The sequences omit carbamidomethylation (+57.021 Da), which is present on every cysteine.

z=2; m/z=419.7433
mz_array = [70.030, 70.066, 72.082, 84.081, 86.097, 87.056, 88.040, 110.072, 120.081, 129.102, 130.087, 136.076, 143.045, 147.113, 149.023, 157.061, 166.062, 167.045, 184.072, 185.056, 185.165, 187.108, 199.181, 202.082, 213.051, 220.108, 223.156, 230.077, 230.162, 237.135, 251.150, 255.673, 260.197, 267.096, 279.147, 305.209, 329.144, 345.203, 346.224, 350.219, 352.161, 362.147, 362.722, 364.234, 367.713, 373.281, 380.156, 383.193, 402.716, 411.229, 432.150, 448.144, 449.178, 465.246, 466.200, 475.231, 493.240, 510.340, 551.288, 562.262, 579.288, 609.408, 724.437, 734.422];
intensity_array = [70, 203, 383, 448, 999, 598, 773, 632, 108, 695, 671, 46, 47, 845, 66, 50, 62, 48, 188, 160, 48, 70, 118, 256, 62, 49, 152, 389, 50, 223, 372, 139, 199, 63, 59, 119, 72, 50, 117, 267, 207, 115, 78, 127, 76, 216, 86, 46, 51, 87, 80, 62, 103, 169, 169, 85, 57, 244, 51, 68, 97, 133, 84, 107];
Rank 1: NDVHLIK
Reliability: very strong
Modified residues: none; Formula: C37H63N11O11; Monoisotopic mass: 837.4709 Da; Error: +1.4 ppm; Bond coverage: 6 of 6; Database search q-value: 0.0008; Protein match: Large ribosomal subunit protein uL10 (rplp-0, Q93572); Residues: 156-162; Residues whose order the peaks leave open: none
What each peak is: 147.113 is y1 | 260.197 is y2 | 373.281 is y3 | 510.340 is y4 | 255.673 is y4(2+) | 609.408 is y5 | 305.209 is y5(2+) | 724.437 is y6 | 362.722 is y6(2+) | 230.077 is b2 | 329.144 is b3 | 466.200 is b4 | 579.288 is b5 | 129.102 is y1-18 | 130.087 is y1-17 | 213.051 is b2-17 | 449.178 is b4-17 | 562.262 is b5-17 | 87.056 is a1 | 202.082 is a2 | 411.229 is precursor-17(2+) | 223.156 is internal-HL-28 | 237.135 is internal-VH | 251.150 is internal-HL | 350.219 is internal-VHL | 352.161 is internal-DVH | 364.234 is internal-HLI | 465.246 is internal-DVHL | 72.082 is immonium V | 84.081 is immonium K-17 | 86.097 is immonium L/I | 88.040 is immonium D | 110.072 is immonium H

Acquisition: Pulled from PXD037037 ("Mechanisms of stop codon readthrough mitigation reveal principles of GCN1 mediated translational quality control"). Species listed for the study: Caenorhabditis elegans and Homo sapiens. Digestion protease: trypsin. Instrument used: Q Exactive HF. Fragmentation used: HCD.